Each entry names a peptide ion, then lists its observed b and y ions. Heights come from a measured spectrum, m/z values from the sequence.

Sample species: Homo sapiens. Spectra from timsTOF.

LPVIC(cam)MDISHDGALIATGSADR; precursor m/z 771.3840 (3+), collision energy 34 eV
310.2125 100 b3
361.1830 60 y3
423.2966 50 b4
505.2365 43 y5
583.3272 44 b5
606.2842 37 y6
641.3019 72 b11^2
669.8127 85 b12^2
677.3213 48 y7
705.3312 72 b13^2
761.8733 14 b14^2
790.4053 43 y8
818.4153 58 b15^2
829.3947 54 b7
865.4124 77 y17^2
903.4894 53 y9
945.4277 52 y18^2
1001.9697 50 y19^2
1031.5480 36 y11
1051.5039 31 y20^2
1100.0303 44 y21^2

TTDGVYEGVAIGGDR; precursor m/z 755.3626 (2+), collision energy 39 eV
175.1190 34 y1
290.1459 16 y2
318.1296 27 b3
347.1674 23 y3
375.1510 36 b4
404.1888 30 y4
474.2195 25 b5
517.2729 51 y5
588.3100 100 y6
637.2828 11 b6
687.3784 22 y7
744.3999 84 y8
766.3254 9 b7
823.3469 17 b8
873.4424 62 y9
922.4153 11 b9
993.4524 4 b10
1036.5059 49 y10
1106.5364 6 b11
1135.5742 8 y11
1192.5957 7 y12
1307.6227 14 y13

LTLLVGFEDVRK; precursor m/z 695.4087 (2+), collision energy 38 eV
215.1390 100 b2
328.2231 29 b3
441.3072 30 b4
850.4418 54 y7
949.5101 59 y8
1062.5942 23 y9
1276.7260 60 y11

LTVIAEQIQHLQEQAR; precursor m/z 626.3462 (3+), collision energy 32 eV
215.1390 15 b2
314.2074 76 b3
441.2330 73 y7^2
503.2572 34 y4
505.2623 63 y8^2
561.8044 51 y9^2
625.8336 56 y10^2
627.3712 25 b6
631.3158 90 y5
725.8735 100 y12^2
744.3999 32 y6
755.4298 37 b7
782.4155 78 y13^2
831.9497 47 y14^2
881.4588 56 y7
882.4736 13 y15^2
1009.5174 20 y8
1122.6014 30 y9

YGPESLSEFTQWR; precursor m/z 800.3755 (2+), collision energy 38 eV
318.1448 11 b3
447.1874 58 b4
489.2568 89 y3
534.2195 35 b5
590.3045 99 y4
647.3035 75 b6
734.3356 31 b7
737.3729 100 y5
866.4155 49 y6
953.4476 70 y7
1066.5316 53 y8
1153.5636 62 y9

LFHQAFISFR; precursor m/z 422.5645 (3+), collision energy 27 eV
398.2187 67 b3
409.2194 100 y3
522.3035 90 y4
526.2772 68 b4
597.3143 74 b5
740.4090 22 y6
744.3828 11 b6
868.4676 36 y7

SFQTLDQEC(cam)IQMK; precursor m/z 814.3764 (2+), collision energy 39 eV
278.1533 34 y2
363.1663 72 b3
406.2119 100 y3
464.2140 58 b4
519.2960 81 y4
577.2980 99 b5
692.3250 12 b6
808.3692 92 y6
936.4277 66 y7
1051.4547 35 y8
1109.4568 51 b9
1164.5388 63 y9
1265.5864 55 y10
1393.6450 30 y11

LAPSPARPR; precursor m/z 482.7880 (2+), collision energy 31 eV
272.1717 35 y2
499.3099 18 y4
596.3627 100 y5
683.3947 51 y6
780.4475 36 y7
790.4570 13 b8
851.4846 14 y8

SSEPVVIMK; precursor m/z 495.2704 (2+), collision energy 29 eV
278.1533 64 y2
391.2374 51 y3
401.1667 50 b4
490.3058 95 y4
589.3742 35 y5
599.3035 100 b6
686.4269 92 y6
815.4695 66 y7
902.5016 8 y8

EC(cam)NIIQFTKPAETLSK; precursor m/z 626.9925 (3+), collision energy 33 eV
347.2289 64 y3
437.2556 62 y8^2
487.7795 60 y9^2
517.2075 46 b4
561.3137 35 y10^2
625.3430 65 y11^2
630.2916 44 b5
648.3563 35 y6
681.8850 73 y12^2
745.4091 61 y7
795.4485 100 y14^2
873.5040 52 y8
875.4638 44 y15^2
974.5517 29 y9

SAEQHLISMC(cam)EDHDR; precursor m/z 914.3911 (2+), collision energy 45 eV
288.1190 100 b3
416.1776 9 b4
427.2048 79 y3
553.2365 94 b5
666.3206 55 b6
671.2744 53 y5
779.4046 44 b7
962.3455 57 y7
1049.3776 42 y8
1162.4615 21 y9
1275.5457 66 y10
1286.5504 50 b11

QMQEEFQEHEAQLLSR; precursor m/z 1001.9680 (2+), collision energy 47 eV
260.1064 45 b2
517.2075 76 b4
646.2501 88 b5
687.4148 100 y6
793.3185 58 b6
816.4574 35 y7
953.5163 32 y8
1357.6859 97 y11

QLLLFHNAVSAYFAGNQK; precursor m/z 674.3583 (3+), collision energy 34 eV
275.1714 32 y2
355.2340 64 b3
414.2060 20 y7^2
446.2358 26 y4
469.2664 76 b8^2
493.2405 47 y9^2
517.2729 62 y5
562.3166 57 b10^2
578.2933 64 y11^2
664.3413 66 y6
679.3668 13 b12^2
777.3784 26 y14^2
827.4046 15 y7
890.4625 100 y16^2
898.4418 62 y8
937.5254 37 b8
947.0045 42 y17^2
985.4738 58 y9
1084.5422 6 y10
1194.6630 26 b11

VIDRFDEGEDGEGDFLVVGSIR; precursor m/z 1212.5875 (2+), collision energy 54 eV
630.3933 61 y6
743.4774 100 y7
746.3832 72 b6
875.4258 18 b7
1176.5167 82 b10
1248.6583 18 y12